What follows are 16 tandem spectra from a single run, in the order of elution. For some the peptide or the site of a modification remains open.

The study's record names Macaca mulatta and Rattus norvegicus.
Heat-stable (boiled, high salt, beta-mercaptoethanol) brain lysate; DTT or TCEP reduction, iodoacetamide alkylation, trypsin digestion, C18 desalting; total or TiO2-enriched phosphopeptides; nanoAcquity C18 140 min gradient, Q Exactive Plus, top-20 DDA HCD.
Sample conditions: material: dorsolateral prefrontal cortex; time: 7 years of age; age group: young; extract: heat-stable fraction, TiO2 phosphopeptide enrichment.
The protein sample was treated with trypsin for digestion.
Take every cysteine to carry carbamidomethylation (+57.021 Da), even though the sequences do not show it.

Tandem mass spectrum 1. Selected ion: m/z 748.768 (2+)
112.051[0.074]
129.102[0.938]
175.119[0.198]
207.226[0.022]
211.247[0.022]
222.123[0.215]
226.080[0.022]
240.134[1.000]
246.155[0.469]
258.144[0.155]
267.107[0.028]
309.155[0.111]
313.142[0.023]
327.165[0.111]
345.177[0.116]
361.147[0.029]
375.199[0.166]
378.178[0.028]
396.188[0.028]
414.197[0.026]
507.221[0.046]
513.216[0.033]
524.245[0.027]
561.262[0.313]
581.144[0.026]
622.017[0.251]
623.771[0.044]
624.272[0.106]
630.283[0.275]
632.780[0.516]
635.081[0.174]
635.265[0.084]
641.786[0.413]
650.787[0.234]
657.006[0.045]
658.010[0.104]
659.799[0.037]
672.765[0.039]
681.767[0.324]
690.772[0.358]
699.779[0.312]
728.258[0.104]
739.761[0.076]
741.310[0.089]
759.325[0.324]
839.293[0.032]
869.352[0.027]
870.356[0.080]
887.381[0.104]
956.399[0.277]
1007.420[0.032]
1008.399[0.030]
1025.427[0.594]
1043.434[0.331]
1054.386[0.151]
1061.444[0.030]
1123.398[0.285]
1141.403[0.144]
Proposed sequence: EKSS(+79.97)QES(+79.97)GEEAR, probability 98%
Bond coverage: 7 of 11
Ions assigned: 240.13 = b2-18; 246.16 = y2; 759.33 = y7-98; 561.26 = y5; 699.78 = parent-98^2; 630.28 = y6-98; 175.12 = y1; 375.20 = y3; 258.14 = b2; 1054.39 = y9-98; 345.18 = b3; 327.17 = b3-18; 887.38 = y8-98; 728.26 = y6; 739.76 = parent-18^2; 839.29 = y7-18; 414.20 = b4-98

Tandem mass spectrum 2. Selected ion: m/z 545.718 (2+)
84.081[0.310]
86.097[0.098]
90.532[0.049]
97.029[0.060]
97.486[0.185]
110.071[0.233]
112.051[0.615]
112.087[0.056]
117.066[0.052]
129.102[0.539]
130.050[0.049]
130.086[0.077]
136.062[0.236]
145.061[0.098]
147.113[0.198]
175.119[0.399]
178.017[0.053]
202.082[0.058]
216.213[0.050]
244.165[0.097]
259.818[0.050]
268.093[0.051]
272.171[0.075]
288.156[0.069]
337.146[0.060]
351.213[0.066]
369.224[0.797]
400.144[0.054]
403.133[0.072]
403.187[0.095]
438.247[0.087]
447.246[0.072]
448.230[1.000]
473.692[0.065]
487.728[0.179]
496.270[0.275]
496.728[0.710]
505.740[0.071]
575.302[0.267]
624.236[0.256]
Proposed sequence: SGGDTHS(+79.97)PPR, probability 99%
Bond coverage: 6 of 9
Ions assigned: 369.22 = y3; 496.73 = parent-98^2; 175.12 = y1; 575.30 = y5-98; 624.24 = b7-98; 110.07 = immonium H; 145.06 = b2; 438.25 = y4-98; 272.17 = y2; 288.16 = y5-98^2; 351.21 = y3-18; 473.69 = y8^2; 337.15 = y5^2; 202.08 = b3; 112.09 = immonium R-17; 400.14 = b5-18; 117.07 = a2

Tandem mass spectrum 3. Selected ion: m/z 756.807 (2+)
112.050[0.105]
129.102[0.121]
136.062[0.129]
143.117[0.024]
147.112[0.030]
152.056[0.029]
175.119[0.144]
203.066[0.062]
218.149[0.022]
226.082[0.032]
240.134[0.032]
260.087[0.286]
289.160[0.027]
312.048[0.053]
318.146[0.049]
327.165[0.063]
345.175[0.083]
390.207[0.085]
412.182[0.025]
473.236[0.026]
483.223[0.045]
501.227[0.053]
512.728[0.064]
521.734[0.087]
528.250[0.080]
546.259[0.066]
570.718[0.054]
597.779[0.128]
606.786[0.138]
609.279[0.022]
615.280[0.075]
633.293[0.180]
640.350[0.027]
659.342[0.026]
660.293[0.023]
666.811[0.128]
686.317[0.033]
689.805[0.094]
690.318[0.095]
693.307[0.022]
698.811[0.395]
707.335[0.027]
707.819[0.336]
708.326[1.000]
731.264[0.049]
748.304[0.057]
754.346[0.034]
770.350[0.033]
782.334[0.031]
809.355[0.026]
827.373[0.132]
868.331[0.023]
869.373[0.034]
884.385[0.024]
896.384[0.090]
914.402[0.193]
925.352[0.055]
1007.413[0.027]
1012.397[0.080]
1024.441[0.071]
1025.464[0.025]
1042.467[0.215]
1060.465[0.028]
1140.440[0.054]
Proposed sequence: SDGLGASGHSSS(+79.97)TNR, probability 60%; or SDGLGASGHSS(+79.97)STNR, probability 35%
Same sequence; the site is what is uncertain.
Ions assigned for the leading candidate: 707.82 = parent-98^2; 260.09 = b3; 1042.47 = y11-98; 914.40 = y9-98; 633.29 = y6-98; 175.12 = y1; 606.79 = y13-98^2; 827.37 = y8-98; 521.73 = y11-98^2; 390.21 = y3; 1012.40 = y9; 546.26 = y5-98; 203.07 = b2; 748.30 = parent-17^2; 925.35 = y8; 570.72 = y11^2; 1140.44 = y11; 501.23 = b6; 731.26 = y6; 483.22 = b6-18; 754.35 = a9; 869.37 = b10; 770.35 = y7-98; 782.33 = b9; 289.16 = y2; 473.24 = a6; 412.18 = b5-18; 868.33 = y7

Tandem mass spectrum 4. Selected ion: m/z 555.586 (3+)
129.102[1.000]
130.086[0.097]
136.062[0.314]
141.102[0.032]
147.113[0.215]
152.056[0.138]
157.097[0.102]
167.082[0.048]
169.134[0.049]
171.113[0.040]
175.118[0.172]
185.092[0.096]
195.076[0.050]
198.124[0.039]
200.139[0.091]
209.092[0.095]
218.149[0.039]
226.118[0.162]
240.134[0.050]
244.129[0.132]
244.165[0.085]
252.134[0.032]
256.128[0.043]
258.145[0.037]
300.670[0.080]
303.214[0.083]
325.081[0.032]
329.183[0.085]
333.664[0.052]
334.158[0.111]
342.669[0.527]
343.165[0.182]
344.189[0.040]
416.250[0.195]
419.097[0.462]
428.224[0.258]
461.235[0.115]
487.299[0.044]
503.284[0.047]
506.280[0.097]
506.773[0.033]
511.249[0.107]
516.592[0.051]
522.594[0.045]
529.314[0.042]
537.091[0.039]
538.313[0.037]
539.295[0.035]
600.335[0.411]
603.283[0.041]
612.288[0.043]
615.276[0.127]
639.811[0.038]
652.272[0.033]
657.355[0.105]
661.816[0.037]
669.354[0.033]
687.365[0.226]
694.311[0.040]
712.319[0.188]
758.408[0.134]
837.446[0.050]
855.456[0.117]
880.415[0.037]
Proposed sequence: KSQSDS(+79.97)PPASPSPTAK, probability 80%; or KSQS(+79.97)DSPPASPSPTAK, probability 5%
Same sequence; the site is what is uncertain.
Taxon: Rattus norvegicus
Ions assigned for the leading candidate: 129.10 = y1-18; 600.34 = y6; 687.37 = y7; 147.11 = y1; 416.25 = y4; 712.32 = b7-98; 758.41 = y8; 615.28 = b6-98; 855.46 = y9; 130.09 = y1-17; 200.14 = y2-18; 300.67 = y6^2; 837.45 = y9-18; 503.28 = y5; 256.13 = int(PAS); 344.19 = b3; 218.15 = y2; 198.12 = b2-18; 880.42 = b9-98; 669.35 = y7-18

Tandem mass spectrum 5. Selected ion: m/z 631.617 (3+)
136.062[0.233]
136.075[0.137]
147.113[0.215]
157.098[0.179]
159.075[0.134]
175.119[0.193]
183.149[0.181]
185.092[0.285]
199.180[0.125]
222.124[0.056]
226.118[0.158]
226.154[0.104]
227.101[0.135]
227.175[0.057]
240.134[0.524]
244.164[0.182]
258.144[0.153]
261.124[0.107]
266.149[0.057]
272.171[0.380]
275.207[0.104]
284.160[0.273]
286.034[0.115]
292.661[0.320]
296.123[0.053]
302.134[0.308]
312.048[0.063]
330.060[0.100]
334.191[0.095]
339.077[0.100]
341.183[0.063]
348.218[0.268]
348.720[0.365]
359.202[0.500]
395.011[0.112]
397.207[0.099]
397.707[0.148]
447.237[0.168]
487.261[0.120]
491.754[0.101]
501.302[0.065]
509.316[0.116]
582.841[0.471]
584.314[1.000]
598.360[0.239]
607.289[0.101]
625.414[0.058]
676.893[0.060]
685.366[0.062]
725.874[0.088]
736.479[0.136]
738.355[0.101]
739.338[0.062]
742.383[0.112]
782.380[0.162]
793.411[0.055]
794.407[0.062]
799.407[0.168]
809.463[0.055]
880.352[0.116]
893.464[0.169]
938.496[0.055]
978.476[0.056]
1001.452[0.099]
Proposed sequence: EKPLS(+79.97)ASDGEGGTPQPSR, probability 55%; or EKPLSAS(+79.97)DGEGGTPQPSR, probability 35%
Same sequence; the site is what is uncertain.
Ions assigned for the leading candidate: 584.31 = y5; 240.13 = b2-18; 359.20 = y3; 292.66 = y5^2; 175.12 = y1; 799.41 = y8; 782.38 = y8-17; 258.14 = b2; 487.26 = y4; 742.38 = y7; 685.37 = y6

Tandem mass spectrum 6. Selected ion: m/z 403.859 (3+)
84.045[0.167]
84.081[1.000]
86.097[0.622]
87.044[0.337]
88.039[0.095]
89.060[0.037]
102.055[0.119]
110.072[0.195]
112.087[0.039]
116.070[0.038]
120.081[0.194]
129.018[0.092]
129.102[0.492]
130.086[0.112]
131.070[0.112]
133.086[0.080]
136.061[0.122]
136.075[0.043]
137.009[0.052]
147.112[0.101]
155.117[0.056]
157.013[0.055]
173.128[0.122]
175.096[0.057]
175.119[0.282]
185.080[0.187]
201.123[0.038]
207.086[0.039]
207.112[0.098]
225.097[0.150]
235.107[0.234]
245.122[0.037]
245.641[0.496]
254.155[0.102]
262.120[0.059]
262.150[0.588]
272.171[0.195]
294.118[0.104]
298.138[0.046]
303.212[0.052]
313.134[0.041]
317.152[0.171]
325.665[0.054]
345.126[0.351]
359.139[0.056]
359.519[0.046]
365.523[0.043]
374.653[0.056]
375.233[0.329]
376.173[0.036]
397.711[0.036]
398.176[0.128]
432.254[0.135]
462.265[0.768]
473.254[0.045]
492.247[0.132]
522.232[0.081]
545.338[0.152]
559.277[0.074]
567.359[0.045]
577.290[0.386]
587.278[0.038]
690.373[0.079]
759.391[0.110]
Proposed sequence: KSHS(+79.97)LDSLSR, probability 60%; or KS(+79.97)HSLDSLSR, probability 40%
Same sequence; the site is what is uncertain.
Ions assigned for the leading candidate: 84.08 = immonium K-17; 462.27 = y4; 86.10 = immonium L/I; 262.15 = y2; 577.29 = y5; 375.23 = y3; 175.12 = y1; 110.07 = immonium H; 492.25 = y9-98^2; 759.39 = y7-98; 88.04 = immonium D; 690.37 = y6; 559.28 = y5-18; 374.65 = b6^2; 325.67 = b6-98^2; 112.09 = immonium R-17; 245.12 = y2-17

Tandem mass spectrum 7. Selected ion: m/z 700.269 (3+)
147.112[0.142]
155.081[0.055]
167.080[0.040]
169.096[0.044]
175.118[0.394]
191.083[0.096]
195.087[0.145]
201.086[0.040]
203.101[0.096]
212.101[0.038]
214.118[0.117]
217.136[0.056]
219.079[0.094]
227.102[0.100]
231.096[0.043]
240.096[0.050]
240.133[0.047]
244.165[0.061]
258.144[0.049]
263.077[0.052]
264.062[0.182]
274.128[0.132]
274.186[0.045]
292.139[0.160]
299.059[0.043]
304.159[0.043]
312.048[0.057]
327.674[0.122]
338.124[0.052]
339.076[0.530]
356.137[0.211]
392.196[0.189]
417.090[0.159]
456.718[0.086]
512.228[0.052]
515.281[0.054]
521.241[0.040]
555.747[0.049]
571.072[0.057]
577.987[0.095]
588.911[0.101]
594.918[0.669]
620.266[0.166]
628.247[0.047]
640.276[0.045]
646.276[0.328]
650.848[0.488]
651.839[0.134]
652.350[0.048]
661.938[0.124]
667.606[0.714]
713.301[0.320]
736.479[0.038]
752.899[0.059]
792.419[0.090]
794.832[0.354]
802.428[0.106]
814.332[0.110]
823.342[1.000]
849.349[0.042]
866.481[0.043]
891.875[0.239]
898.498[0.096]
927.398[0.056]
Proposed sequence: M(+15.99)AHGYGEES(+79.97)EEERGHER, probability 99%
Bond coverage: 8 of 16
Ions assigned: 823.34 = y14-98^2; 667.61 = parent-98^3; 175.12 = y1; 794.83 = y13-98^2; 713.30 = y12-98^2; 891.88 = y15-98^2; 356.14 = b3; 392.20 = y6^2; 620.27 = y10-98^2; 292.14 = b3-64; 195.09 = int(HG); 327.67 = y5^2; 191.08 = a2; 219.08 = b2; 456.72 = y7^2; 927.40 = y16-98^2; 155.08 = b2-64; 338.12 = b3-18; 512.23 = y8-18^2; 555.75 = y9-98^2; 304.16 = y2; 521.24 = y8^2

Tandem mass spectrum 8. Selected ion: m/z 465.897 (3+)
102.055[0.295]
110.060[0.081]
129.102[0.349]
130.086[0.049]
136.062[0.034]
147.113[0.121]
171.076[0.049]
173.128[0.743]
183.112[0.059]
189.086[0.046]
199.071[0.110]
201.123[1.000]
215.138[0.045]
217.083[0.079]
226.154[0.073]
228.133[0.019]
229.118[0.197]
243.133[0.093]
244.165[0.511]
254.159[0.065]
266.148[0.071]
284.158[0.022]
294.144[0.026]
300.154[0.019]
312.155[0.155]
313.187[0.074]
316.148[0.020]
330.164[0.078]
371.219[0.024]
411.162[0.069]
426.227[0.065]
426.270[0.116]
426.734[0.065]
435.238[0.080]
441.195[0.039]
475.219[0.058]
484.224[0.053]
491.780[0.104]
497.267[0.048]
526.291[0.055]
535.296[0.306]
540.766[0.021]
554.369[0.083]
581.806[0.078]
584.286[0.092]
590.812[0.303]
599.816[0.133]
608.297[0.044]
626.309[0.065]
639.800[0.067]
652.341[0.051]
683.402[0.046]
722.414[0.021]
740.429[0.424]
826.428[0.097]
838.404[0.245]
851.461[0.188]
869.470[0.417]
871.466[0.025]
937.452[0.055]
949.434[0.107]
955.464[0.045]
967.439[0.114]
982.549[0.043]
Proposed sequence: EVSLPRGAFS(+79.97)PR, probability 85%
Bond coverage: 4 of 11; Taxon: Rattus norvegicus
Ions assigned: 201.12 = a2; 869.47 = y8-98; 535.30 = y10-98^2; 102.06 = a1; 229.12 = b2; 967.44 = y8; 949.43 = y8-18; 491.78 = y9-98^2; 584.29 = y10^2; 435.24 = y8-98^2; 254.16 = y2-18; 475.22 = y8-18^2; 526.29 = b5; 484.22 = y8^2; 982.55 = y9-98; 540.77 = y9^2; 316.15 = b3

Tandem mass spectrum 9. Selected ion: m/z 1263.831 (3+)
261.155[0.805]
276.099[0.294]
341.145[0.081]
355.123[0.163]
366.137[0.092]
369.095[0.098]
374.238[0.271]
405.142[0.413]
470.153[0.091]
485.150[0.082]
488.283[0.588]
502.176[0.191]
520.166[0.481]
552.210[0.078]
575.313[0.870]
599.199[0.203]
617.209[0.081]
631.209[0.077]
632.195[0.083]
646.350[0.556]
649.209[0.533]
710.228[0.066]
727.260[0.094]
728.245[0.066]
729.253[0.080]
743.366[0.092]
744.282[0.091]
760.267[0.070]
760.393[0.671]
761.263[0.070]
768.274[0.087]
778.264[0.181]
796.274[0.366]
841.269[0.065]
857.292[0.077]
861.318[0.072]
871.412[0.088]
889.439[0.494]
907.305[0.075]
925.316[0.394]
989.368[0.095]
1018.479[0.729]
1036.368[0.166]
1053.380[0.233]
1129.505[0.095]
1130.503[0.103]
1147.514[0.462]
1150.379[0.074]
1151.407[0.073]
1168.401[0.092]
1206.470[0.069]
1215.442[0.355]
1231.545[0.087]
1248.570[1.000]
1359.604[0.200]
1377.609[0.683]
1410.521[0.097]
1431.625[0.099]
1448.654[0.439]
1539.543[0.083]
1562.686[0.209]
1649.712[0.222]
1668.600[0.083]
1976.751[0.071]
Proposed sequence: M(+15.99)QEDEFEQDNQEQEDDNSNAETEEENASNINK, probability 99%
Bond coverage: 24 of 31
Ions assigned: 1248.57 = y11; 575.31 = y5; 261.16 = y2; 1018.48 = y9; 1377.61 = y12; 760.39 = y7; 488.28 = y4; 646.35 = y6; 649.21 = b5; 889.44 = y8; 520.17 = b4; 1147.51 = y10; 1448.65 = y13; 405.14 = b3; 925.32 = b7; 796.27 = b6; 276.10 = b2; 374.24 = y3; 1053.38 = b8; 1649.71 = y15; 1562.69 = y14; 1359.60 = y12-18; 502.18 = int(QEDE); 778.26 = b6-18; 1036.37 = b8-17; 1130.50 = y10-17; 1431.63 = y13-17; 1410.52 = b11; 1129.51 = y10-18; 743.37 = y7-17; 1168.40 = b9; 871.41 = y8-18; 1231.55 = y11-17; 632.20 = b5-17; 1539.54 = b12; 341.15 = b3-64; 631.21 = b5-18; 907.31 = b7-18; 1150.38 = b9-18; 861.32 = b7-64

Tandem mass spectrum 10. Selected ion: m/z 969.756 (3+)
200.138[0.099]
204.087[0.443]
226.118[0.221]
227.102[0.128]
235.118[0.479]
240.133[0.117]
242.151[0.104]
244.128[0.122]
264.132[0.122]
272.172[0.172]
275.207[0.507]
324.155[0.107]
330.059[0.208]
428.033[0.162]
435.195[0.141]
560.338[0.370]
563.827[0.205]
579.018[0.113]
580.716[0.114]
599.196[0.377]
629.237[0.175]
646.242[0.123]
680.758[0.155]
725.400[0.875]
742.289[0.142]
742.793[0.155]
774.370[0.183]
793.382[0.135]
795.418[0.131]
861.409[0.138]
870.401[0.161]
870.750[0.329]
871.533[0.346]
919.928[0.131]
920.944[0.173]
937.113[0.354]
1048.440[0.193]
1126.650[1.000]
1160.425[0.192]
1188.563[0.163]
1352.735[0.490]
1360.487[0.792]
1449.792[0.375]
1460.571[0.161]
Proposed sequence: AEPHSEDDSHDAS(+79.97)PPEPASPTIGLDKK, probability 85%
Bond coverage: 8 of 26; Taxon: Macaca mulatta
Ions assigned: 1126.65 = y11; 725.40 = y14^2; 1360.49 = b13-98; 275.21 = y2; 1352.74 = y13; 235.12 = int(PH); 1449.79 = y14; 560.34 = y5; 937.11 = parent-98^3; 871.53 = y8; 563.83 = y11^2; 680.76 = b13-98^2; 435.20 = b4; 795.42 = y16-98^2; 227.10 = int(EP); 646.24 = b12^2; 244.13 = int(DK); 324.16 = int(PPE)

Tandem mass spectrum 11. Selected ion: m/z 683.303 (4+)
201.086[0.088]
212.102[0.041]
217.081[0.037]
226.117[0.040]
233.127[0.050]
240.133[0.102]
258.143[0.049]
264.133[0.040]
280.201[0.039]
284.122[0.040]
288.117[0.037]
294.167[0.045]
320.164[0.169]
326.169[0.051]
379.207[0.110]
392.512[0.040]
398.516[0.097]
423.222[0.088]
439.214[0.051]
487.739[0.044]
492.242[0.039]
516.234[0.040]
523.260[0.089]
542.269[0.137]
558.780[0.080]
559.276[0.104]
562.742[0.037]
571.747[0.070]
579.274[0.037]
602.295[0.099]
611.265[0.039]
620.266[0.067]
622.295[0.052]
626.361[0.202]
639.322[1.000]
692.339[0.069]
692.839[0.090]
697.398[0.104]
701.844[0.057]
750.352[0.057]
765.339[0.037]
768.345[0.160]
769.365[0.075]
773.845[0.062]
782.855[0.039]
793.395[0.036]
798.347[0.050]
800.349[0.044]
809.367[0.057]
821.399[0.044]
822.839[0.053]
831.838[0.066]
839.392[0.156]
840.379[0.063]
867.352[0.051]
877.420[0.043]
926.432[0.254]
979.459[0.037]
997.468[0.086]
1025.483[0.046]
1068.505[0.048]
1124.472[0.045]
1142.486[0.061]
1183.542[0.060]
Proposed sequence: EKTAACHTSSS(+79.97)PPIDAASAEPYGFR, probability 55%; or EKTAACHTSS(+79.97)SPPIDAASAEPYGFR, probability 20%; or EKTAACHTS(+79.97)SSPPIDAASAEPYGFR, probability 15%; or EKTAACHT(+79.97)SSSPPIDAASAEPYGFR, probability 5%
Same sequence; the site is what is uncertain.
Ions assigned for the leading candidate: 639.32 = y5; 926.43 = y8; 320.16 = y5^2; 839.39 = y7; 542.27 = y4; 379.21 = y3; 240.13 = b2-18; 201.09 = int(AE); 423.22 = int(PPID); 997.47 = y9; 571.75 = b11-98^2; 620.27 = b12-98^2; 831.84 = b15^2; 1142.49 = b11-98; 750.35 = y6-18; 822.84 = b15-18^2; 622.30 = y5-17; 326.17 = int(PID); 867.35 = b16^2; 798.35 = b7; 258.14 = b2; 1068.51 = y10; 782.86 = b15-98^2; 288.12 = int(SAE); 979.46 = y9-18

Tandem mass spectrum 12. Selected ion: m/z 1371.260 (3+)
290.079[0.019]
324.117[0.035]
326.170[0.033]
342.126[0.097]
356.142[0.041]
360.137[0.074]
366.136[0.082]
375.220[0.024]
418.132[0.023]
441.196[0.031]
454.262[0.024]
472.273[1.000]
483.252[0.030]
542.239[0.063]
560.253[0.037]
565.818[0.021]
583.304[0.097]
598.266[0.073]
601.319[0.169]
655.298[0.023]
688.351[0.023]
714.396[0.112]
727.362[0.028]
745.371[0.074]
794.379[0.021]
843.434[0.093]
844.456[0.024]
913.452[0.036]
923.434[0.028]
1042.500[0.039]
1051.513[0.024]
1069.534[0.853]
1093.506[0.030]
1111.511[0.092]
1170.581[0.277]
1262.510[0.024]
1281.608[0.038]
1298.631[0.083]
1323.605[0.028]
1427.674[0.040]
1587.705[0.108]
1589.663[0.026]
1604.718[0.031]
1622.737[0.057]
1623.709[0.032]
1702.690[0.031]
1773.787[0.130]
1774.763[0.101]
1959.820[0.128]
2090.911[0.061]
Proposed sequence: ETEVTKGPAES(+79.97)PDEGITTTEGEGECEQTPEELEPVEK, probability 95%
Bond coverage: 18 of 36
Ions assigned: 472.27 = y4; 1069.53 = y9; 1170.58 = y10; 601.32 = y5; 1773.79 = y15; 1959.82 = y17; 714.40 = y6; 1587.71 = y13; 583.30 = y5-18; 342.13 = b3-18; 843.43 = y7; 1111.51 = b11-98; 1298.63 = y11; 745.37 = b7; 360.14 = b3; 598.27 = int(PEELE); 542.24 = b5-18; 1622.74 = b16-98; 356.14 = int(PEE); 1427.67 = y12; 1042.50 = b10; 1281.61 = y11-17; 560.25 = b5; 913.45 = b9; 326.17 = int(EPV); 441.20 = b4-18; 1702.69 = b16-18; 727.36 = b7-18; 1323.61 = b13-98; 1589.66 = b15-18; 454.26 = y4-18; 1051.51 = y9-18; 375.22 = y3; 688.35 = b6; 290.08 = int(EC)

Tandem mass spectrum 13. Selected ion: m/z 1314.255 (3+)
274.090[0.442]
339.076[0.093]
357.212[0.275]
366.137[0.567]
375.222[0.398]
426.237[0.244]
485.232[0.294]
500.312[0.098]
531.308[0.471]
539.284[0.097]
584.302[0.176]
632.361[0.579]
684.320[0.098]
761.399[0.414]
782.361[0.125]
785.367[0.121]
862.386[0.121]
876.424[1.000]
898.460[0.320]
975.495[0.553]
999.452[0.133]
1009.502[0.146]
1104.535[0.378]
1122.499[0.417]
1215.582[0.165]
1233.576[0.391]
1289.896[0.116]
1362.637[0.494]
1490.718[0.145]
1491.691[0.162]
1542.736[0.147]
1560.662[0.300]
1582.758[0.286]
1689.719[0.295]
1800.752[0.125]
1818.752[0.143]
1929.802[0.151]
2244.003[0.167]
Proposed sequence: VQGEAVSNIQENTQTPTVQEES(+79.97)EEEEVDETGVEVK, probability 90%; or VQGEAVSNIQENTQTPT(+79.97)VQEESEEEEVDETGVEVK, probability 5%
Same sequence; the site is what is uncertain.
Bond coverage: 13 of 34
Ions assigned for the leading candidate: 876.42 = y8; 632.36 = y6; 975.50 = y9; 1362.64 = y12; 531.31 = y5; 1122.50 = y20-98^2; 761.40 = y7; 375.22 = y3; 1233.58 = y11; 1104.54 = y10; 898.46 = b9; 1689.72 = y15-98; 485.23 = b5; 357.21 = y3-18; 584.30 = b6; 2244.00 = y20-98; 1215.58 = y11-18; 1009.50 = b10-17; 1818.75 = y16-98; 785.37 = b8; 684.32 = int(PTVQEE)

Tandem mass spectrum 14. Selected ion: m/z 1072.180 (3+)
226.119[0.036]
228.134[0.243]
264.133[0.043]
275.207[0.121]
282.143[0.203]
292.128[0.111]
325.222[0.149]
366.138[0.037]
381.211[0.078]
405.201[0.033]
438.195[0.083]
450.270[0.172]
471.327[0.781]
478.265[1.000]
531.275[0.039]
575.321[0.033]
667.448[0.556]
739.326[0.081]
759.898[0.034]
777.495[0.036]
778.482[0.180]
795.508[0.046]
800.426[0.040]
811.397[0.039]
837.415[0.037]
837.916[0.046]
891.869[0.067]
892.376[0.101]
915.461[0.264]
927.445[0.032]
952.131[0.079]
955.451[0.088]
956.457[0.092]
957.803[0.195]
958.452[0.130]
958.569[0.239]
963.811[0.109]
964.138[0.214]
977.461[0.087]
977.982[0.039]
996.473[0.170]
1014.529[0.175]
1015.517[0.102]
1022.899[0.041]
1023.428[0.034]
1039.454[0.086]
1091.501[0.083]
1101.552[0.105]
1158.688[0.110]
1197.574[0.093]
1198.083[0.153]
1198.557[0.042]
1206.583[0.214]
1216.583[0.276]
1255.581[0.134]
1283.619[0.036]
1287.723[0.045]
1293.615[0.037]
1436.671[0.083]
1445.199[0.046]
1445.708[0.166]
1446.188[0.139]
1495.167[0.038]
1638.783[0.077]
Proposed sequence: VQPPSPVPPGADVSDSS(+79.97)DDESIYQPVPVKK, probability 45%; or VQPPSPVPPGADVSDS(+79.97)SDDESIYQPVPVKK, probability 40%; or VQPPSPVPPGADVS(+79.97)DSSDDESIYQPVPVKK, probability 5%
Same sequence; the site is what is uncertain.
Ions assigned for the leading candidate: 478.27 = int(PPSPV); 471.33 = y4; 667.45 = y6; 228.13 = b2; 958.57 = y8; 1206.58 = y23-98^2; 282.14 = int(PPS); 778.48 = y7-17; 996.47 = y28^3; 325.22 = int(PVK); 275.21 = y2; 1158.69 = y10; 1436.67 = y27-18^2; 438.20 = int(PPGAD); 381.21 = int(PSPV); 795.51 = y7; 1445.20 = y28-98^2; 837.92 = y15-98^2 iso1; 1287.72 = y11; 264.13 = int(PPS-18); 837.42 = y15-98^2; 226.12 = int(PGA); 575.32 = int(PPSPVP)

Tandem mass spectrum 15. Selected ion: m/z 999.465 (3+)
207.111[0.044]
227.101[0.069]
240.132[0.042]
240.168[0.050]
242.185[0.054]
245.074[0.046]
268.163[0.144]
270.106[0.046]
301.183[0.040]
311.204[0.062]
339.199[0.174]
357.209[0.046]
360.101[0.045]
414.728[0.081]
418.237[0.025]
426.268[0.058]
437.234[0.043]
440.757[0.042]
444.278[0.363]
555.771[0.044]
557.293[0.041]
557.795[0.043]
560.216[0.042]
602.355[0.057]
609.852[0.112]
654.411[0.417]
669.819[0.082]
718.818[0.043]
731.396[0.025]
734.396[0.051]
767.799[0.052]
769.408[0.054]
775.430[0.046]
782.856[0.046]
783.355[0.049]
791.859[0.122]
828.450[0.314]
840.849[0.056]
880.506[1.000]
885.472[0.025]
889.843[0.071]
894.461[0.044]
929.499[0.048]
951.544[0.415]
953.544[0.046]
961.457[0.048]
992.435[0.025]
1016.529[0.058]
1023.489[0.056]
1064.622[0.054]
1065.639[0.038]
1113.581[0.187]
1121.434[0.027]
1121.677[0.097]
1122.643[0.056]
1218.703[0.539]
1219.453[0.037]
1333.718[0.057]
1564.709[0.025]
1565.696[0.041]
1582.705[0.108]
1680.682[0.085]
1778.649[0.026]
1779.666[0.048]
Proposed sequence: AELKKGS(+79.97)S(+79.97)EESLDEDPGLAPEPLPTVK, probability 80%; or AELKKGS(+79.97)SEES(+79.97)LDEDPGLAPEPLPTVK, probability 5%
Same sequence; the site is what is uncertain.
Ions assigned for the leading candidate: 880.51 = y8; 1218.70 = y12; 654.41 = y6; 951.54 = y9; 444.28 = y4; 339.20 = int(PGLA); 268.16 = int(PGL); 609.85 = y12^2; 1680.68 = b15-98; 889.84 = b15^2; 227.10 = int(PE); 426.27 = y4-18; 1333.72 = y13; 840.85 = b15-98^2; 1064.62 = y10; 242.19 = int(LK); 767.80 = b13^2; 1779.67 = b15 iso1; 245.07 = int(DE); 270.11 = int(DPG); 360.10 = int(DED); 718.82 = b13-98^2; 437.23 = int(PEPL); 440.76 = y8^2; 1219.45 = b10; 1778.65 = b15; 992.44 = b9-98

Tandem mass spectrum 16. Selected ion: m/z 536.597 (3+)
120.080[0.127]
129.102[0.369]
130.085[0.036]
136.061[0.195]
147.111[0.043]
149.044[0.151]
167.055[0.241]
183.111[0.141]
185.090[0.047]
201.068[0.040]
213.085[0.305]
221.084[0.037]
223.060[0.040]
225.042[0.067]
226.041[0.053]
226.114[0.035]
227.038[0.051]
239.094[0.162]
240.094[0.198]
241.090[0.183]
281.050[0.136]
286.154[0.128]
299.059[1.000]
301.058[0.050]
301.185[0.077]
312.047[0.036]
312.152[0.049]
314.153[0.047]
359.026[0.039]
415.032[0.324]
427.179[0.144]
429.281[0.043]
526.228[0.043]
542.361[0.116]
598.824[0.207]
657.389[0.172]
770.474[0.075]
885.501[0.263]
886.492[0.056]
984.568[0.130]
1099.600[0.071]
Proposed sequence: MS(+79.97)LPDVDLDLKGPK, probability 99%
Bond coverage: 10 of 13
Ions assigned: 129.10 = y1-18; 885.50 = y8; 598.82 = y11^2; 657.39 = y6; 427.18 = int(PDVD); 984.57 = y9; 542.36 = y5; 301.19 = y3; 770.47 = y7; 1099.60 = y10; 312.15 = int(PDV); 314.15 = b3-98; 526.23 = b5-98; 147.11 = y1; 429.28 = y4; 201.07 = b2-98; 130.09 = y1-17